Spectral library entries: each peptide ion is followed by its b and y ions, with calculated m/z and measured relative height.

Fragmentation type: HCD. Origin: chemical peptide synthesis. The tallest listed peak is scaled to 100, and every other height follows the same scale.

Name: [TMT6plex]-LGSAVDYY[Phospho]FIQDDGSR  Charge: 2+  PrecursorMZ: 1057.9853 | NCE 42
175.119 / 34% y1;
262.151 / 2% y2;
319.172 / 100% y3;
343.254 / 28% b1;
400.276 / 14% b2;
434.199 / 40% y4;
487.308 / 28% b3;
549.226 / 8% y5;
558.345 / 29% b4;
657.413 / 13% b5;
677.285 / 5% y6;
772.440 / 42% b6;
790.369 / 4% y7;
935.504 / 12% b7;
937.437 / 3% y8;
1178.533 / 7% b8;
1325.602 / 3% b9;
1343.530 / 4% y10

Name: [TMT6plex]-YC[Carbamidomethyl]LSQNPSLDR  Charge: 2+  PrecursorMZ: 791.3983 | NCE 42
175.119 / 100% y1;
290.146 / 8% y2;
393.234 / 34% b1;
403.230 / 5% y3;
490.262 / 2% y4;
553.264 / 50% b2;
587.315 / 24% y5;
666.348 / 23% b3;
701.358 / 6% y6;
753.380 / 19% b4;
829.416 / 2% y7;
881.439 / 16% b5;
916.448 / 8% y8;
995.482 / 11% b6;
1029.532 / 5% y9;
1189.563 / 6% y10;
1407.678 / 2% b10

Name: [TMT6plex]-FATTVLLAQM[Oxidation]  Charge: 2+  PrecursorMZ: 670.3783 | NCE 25
166.053 / 53% y1;
294.112 / 63% y2;
365.149 / 57% y3;
377.239 / 2% b1;
448.276 / 2% b2;
478.233 / 17% y4;
549.323 / 4% b3;
591.317 / 6% y5;
650.371 / 10% b4;
749.440 / 55% b5;
862.524 / 100% b6;
975.608 / 81% b7;
1046.645 / 63% b8;
1174.703 / 11% b9

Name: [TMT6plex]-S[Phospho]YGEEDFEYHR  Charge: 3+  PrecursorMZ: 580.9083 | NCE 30
156.593 / 5% y2²⁺;
175.119 / 40% y1;
238.124 / 14% y3²⁺;
302.646 / 7% y4²⁺;
312.178 / 35% y2;
376.180 / 42% y5²⁺;
397.169 / 13% b1;
433.693 / 20% y6²⁺;
475.241 / 100% y3;
498.215 / 11% y7²⁺;
560.232 / 10% b2;
604.284 / 93% y4;
617.253 / 48% b3;
746.296 / 64% b4;
751.352 / 53% y5;
783.803 / 2% b10²⁺;
866.379 / 42% y6;
875.339 / 14% b5;
990.365 / 48% b6;
995.422 / 16% y7;
1124.464 / 2% y8;
1137.434 / 6% b7;
1266.476 / 6% b8;
1429.540 / 2% b9

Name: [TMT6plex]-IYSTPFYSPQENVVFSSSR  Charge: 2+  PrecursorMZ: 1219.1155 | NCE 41
175.119 / 17% y1;
262.151 / 8% y2;
343.254 / 100% b1;
349.183 / 7% y3;
436.215 / 12% y4;
506.318 / 63% b2;
583.283 / 11% y5;
593.350 / 62% b3;
682.352 / 8% y6;
694.397 / 35% b4;
781.420 / 6% y7;
895.463 / 16% y8;
938.518 / 11% b6;
1024.506 / 5% y9;
1101.582 / 5% b7;
1188.614 / 9% b8;
1249.617 / 16% y11;
1336.649 / 9% y12;
1743.834 / 3% y15

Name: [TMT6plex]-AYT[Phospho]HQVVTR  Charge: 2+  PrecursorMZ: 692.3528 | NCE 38
175.119 / 100% y1;
276.167 / 30% y2;
301.207 / 99% b1;
370.214 / 4% y6²⁺;
375.235 / 27% y3;
391.675 / 4% b4²⁺;
455.705 / 20% b5²⁺;
464.271 / 48% b2;
474.303 / 33% y4;
505.239 / 11% b6²⁺;
554.773 / 2% b7²⁺;
602.362 / 28% y5;
739.421 / 93% y6;
910.402 / 3% b5;
1108.539 / 2% b7

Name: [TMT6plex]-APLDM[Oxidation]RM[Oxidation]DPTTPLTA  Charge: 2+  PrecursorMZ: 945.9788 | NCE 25
191.103 / 5% y2;
301.207 / 74% b1;
304.187 / 1% y3;
401.239 / 43% y4;
502.287 / 8% y5;
511.344 / 5% b3;
596.289 / 79% b8²⁺;
626.371 / 100% b4;
695.339 / 5% b10²⁺;
700.388 / 55% y7;
745.863 / 33% b11²⁺;
773.406 / 2% b5;
795.879 / 13% y14²⁺;
815.415 / 2% y8;
850.931 / 25% b13²⁺;
901.455 / 27% b14²⁺;
929.508 / 2% b6;
1191.570 / 29% b8;
1265.586 / 23% y11;
1380.613 / 1% y12;
1490.718 / 3% b11;
1590.750 / 7% y14

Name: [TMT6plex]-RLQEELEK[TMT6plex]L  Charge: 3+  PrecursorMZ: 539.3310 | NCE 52
132.102 / 16% y1;
193.639 / 47% b1²⁺;
250.181 / 5% b2²⁺;
314.211 / 31% b3²⁺;
378.732 / 51% b4²⁺;
386.271 / 56% b1;
443.253 / 91% b5²⁺;
489.360 / 69% y2;
499.355 / 100% b2;
499.795 / 14% b6²⁺;
564.317 / 18% b7²⁺;
618.402 / 56% y3;
627.414 / 13% b3;
731.486 / 14% y4;
756.457 / 31% b4;
860.529 / 6% y5;
885.499 / 58% b5;
1127.626 / 14% b7

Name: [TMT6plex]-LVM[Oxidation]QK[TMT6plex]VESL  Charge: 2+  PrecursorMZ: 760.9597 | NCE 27
219.134 / 2% y2;
343.254 / 44% b1;
442.323 / 30% b2;
537.841 / 18% b5²⁺;
587.375 / 36% b6²⁺;
589.358 / 8% b3;
651.896 / 100% b7²⁺;
695.412 / 47% b8²⁺;
717.417 / 7% b4;
804.503 / 9% y5;
932.561 / 7% y6;
1079.597 / 11% y7;
1178.665 / 14% y8;
1302.786 / 3% b7